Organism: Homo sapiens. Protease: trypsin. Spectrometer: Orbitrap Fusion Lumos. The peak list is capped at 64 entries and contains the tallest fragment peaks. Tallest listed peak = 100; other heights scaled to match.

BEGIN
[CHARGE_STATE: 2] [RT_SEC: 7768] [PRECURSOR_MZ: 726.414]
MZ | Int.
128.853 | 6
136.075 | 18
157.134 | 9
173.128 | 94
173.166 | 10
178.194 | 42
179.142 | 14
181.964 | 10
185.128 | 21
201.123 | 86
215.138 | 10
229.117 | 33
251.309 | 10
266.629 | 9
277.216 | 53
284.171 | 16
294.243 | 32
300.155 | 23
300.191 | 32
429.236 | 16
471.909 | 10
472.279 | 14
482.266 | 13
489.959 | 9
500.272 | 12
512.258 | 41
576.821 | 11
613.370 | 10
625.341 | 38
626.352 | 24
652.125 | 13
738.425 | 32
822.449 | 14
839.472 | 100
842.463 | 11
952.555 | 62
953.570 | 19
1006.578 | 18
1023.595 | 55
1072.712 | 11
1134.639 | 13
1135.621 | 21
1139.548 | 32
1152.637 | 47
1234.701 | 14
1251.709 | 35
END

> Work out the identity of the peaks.
284.17 = y2, 512.26 = y4, 625.34 = y5, 738.43 = y6, 839.47 = y7, 952.56 = y8, 1023.60 = y9, 1152.64 = y10, 576.82 = y10++, 1251.71 = y11, 626.35 = y11++, 201.12 = b2, 300.19 = b3, 429.24 = b4, 500.27 = b5, 822.45 = y7-NH3, 482.27 = b5-H2O, 173.13 = a2, 472.28 = a5, 157.13 = AL-CO internal, 185.13 = AL internal, 215.14 = LT internal, 229.12 = VE internal, 300.16 = VEA internal

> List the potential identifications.
SIVEALTLLNNHK
Conf.: 99%

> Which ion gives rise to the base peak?
m/z 839.472 is y7: the last 7 residues (TLLNNHK), charge 1+.

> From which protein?
NADH dehydrogenase [ubiquinone] 1 alpha subcomplex assembly factor 4 (NDUFAF4, Q9P032), residues 115 to 127.

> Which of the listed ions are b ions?
b2, b3, b4 and b5.

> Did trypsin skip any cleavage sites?
The peptide contains none.